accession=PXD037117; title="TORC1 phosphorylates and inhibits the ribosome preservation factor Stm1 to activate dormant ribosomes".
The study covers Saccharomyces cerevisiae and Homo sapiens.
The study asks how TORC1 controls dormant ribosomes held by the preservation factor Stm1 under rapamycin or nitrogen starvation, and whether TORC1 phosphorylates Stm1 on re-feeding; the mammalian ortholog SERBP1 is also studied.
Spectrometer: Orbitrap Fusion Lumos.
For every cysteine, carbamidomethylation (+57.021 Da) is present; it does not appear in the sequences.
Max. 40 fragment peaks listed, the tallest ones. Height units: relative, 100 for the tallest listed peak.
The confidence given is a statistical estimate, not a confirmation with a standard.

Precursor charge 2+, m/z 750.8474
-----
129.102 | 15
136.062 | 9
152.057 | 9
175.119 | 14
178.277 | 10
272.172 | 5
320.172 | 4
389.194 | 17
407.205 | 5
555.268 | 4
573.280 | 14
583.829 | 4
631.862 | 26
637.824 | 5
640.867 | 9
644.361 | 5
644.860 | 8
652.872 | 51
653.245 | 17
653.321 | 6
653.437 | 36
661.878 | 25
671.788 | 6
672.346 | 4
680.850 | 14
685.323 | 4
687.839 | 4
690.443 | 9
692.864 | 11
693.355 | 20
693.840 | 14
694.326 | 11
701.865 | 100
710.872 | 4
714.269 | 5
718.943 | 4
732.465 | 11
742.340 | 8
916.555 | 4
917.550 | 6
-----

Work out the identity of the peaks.
y1: 175.12
y5: 653.44
b2: 320.17
y8-H3PO4: 916.56
b3-H3PO4: 389.19
b5-H3PO4: 653.25
prec-H3PO4++: 701.87
prec-NH3++: 742.34

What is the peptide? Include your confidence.
RYS(ph)PS(ph)PPPKRR
ID confidence: almost certain

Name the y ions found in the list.
y1 and y5.